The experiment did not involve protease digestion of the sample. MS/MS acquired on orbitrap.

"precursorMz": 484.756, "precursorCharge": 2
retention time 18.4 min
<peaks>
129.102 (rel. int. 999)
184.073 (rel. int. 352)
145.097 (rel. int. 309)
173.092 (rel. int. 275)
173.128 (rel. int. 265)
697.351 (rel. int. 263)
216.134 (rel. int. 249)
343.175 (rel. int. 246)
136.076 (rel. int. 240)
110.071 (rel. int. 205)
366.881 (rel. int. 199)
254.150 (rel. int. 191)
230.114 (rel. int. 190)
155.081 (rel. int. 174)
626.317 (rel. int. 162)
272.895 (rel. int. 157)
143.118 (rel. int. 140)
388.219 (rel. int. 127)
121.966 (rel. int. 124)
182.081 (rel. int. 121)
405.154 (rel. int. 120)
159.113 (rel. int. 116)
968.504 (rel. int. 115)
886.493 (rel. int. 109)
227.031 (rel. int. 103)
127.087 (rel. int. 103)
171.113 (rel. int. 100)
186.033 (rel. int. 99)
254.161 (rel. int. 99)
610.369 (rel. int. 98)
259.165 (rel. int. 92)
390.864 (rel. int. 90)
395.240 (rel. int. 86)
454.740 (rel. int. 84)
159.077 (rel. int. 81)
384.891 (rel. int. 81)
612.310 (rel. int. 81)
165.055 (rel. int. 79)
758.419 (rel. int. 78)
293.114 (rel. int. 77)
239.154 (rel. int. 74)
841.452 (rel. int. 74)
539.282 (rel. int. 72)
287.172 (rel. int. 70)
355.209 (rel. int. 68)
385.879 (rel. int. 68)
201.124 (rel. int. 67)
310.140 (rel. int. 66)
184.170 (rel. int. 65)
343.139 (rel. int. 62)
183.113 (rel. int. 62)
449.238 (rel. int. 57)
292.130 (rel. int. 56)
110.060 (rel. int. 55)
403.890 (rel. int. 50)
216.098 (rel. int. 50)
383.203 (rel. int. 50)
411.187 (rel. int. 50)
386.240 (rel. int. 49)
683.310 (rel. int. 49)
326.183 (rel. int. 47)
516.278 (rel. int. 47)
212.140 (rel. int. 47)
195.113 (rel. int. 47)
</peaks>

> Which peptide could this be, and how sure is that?
ATVASKTQY
Probability: 99%
Could also be: none in contention

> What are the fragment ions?
136.076 imm(Y)
145.097 a2
155.081 b2-H2O
173.092 b2
182.081 y1
254.150 b3-H2O
287.172 ASK internal
292.130 y2-H2O
293.114 y2-NH3
310.140 y2
386.240 VASK internal
388.219 ASKT internal
411.187 y3
449.238 y8++
539.282 y4
626.317 y5
697.351 y6
968.504 p

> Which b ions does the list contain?
b2.

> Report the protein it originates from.
Myeloid cell nuclear differentiation antigen (MNDA, P41218), residues 238 to 246.